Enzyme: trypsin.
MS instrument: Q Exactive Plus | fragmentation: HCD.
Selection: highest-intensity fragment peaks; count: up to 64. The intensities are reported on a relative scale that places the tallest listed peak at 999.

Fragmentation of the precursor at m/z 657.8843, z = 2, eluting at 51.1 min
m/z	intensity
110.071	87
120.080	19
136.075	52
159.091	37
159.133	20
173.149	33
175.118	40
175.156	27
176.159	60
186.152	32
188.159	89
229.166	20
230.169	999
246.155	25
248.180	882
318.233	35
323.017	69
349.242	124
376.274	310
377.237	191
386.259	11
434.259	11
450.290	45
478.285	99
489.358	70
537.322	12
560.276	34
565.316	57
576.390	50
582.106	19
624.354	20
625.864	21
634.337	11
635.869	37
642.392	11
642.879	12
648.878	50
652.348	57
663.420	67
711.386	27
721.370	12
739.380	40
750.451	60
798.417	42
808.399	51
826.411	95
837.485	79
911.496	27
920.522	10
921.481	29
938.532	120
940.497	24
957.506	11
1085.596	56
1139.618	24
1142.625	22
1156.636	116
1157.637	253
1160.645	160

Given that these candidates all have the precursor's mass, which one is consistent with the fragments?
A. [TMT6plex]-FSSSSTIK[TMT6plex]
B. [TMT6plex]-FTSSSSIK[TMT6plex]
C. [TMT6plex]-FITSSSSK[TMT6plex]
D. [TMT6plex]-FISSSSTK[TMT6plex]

B, that is, [TMT6plex]-FTSSSSIK[TMT6plex]. Match counts for b and y ions: 5 for A, 13 for B, 3 for C and 3 for D.

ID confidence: near certain
What each peak is: {"immonium F": 120.080, "tag ion": 230.169, "a(1)": 349.242, "y(1)": 376.274, "b(1)": 377.237, "a(2)": 450.290, "b(2)": 478.285, "y(2)": 489.358, "a(3)": 537.322, "b(3)": 565.316, "y(3)": 576.390, "a(4)": 624.354, "b(4)-18": 634.337, "p-18^2": 648.878, "b(4)": 652.348, "y(4)": 663.420, "a(5)": 711.386, "b(5)-18": 721.370, "b(5)": 739.380, "y(5)": 750.451, "a(6)": 798.417, "b(6)-18": 808.399, "b(6)": 826.411, "y(6)": 837.485, "y(7)-18": 920.522, "b(7)-18": 921.481, "y(7)": 938.532}